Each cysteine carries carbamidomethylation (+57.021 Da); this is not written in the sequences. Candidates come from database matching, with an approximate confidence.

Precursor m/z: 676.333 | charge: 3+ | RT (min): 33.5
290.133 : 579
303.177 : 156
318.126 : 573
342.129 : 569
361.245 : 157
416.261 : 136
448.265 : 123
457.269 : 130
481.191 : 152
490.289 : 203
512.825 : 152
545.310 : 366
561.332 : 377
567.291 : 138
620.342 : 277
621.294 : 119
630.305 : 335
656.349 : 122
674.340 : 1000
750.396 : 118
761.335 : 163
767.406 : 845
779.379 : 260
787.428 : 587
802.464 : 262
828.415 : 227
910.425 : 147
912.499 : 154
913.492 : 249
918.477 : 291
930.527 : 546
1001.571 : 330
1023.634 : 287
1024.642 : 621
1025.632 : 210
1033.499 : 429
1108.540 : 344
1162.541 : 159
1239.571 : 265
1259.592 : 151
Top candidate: MWYASATNTAQQLAETLK (highly likely)
Theoretical neutral mass: 2025.9830 Da
Intensity explained: 29%
Bond coverage: 8 of 17
From protein: FIST domain protein (MXAN_0734, Q1DEC3)
Location: 332-349
Taxon: Myxococcus xanthus
Explained peaks:
  361.25 y3
  490.29 y4
  561.33 y5
  802.46 y7
  930.53 y8
  1001.57 y9
  318.13 b2
  481.19 b3
  912.50 y8-H2O
  913.49 y8-NH3
  290.13 a2
Probable second peptide in the scan: KQSLYFPEDMLEEIQR (3+, m/z 676.00): y2 303.18, y3 416.26, b5 620.34, b6 767.41, y6 787.43, y7 918.48, y8 1033.50, b9 1108.54, y9 1162.54, b10 1239.57, y10 1259.59

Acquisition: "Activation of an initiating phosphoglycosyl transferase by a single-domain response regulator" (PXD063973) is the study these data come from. The sample derives from Myxococcus xanthus DK 1622. Conditions of this sample: strain: DK1622 background; material: cells. Digestion of the proteins employed trypsin. Precursors were fragmented using HCD; instrument: Orbitrap Exploris 480.